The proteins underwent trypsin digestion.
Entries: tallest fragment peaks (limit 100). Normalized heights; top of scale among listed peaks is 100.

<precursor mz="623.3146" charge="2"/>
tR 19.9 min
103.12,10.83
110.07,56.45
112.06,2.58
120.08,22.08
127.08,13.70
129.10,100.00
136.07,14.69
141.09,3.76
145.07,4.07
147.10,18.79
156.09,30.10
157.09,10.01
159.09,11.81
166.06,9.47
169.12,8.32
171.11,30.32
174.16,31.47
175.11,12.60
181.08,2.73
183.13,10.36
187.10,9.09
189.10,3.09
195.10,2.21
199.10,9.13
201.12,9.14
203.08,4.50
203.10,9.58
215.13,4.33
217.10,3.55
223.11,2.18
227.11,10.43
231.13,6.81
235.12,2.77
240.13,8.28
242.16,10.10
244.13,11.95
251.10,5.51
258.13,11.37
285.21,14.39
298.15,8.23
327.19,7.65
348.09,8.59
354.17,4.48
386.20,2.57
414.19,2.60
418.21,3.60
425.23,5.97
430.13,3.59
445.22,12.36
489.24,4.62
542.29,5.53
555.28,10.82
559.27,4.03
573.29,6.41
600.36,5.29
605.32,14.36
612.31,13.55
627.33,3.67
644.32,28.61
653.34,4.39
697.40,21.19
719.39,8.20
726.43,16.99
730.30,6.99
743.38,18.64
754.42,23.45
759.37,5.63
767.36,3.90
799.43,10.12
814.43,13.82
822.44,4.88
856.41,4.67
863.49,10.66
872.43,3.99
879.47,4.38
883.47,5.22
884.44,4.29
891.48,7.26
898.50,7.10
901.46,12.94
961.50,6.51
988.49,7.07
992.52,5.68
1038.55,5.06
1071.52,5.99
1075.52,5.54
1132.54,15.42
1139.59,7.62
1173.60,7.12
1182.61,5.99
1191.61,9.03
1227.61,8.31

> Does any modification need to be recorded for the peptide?
No modification to report.

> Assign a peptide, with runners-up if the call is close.
IGSSSAVAQFAAH
Probability: 99%

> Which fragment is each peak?
227.11 -> y_2 +AH | 298.15 -> y_3 +A | 445.22 -> y_4 +F | 573.29 -> y_5 +Q | 644.32 -> y_6 +A | 743.38 -> y_7 +V | 814.43 -> y_8 +A | 901.46 -> y_9 +S | 988.49 -> y_10 +S | 1075.52 -> y_11 +S | 1132.54 -> y_12 +G | 884.44 -> y_9-NH3 | 414.19 -> b_5-H2O | 418.21 -> internal-AQFA | 110.07 -> imm. H | 120.08 -> imm. F

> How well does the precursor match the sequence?
That is an error of -0.2 ppm, since the calculated m/z is 623.3148.

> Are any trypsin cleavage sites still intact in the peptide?
Missed cleavages: none.

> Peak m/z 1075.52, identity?
The peak at m/z 1075.52 is assigned to y_11, which represents the last 11 residues (SSSAVAQFAAH), charge 1+.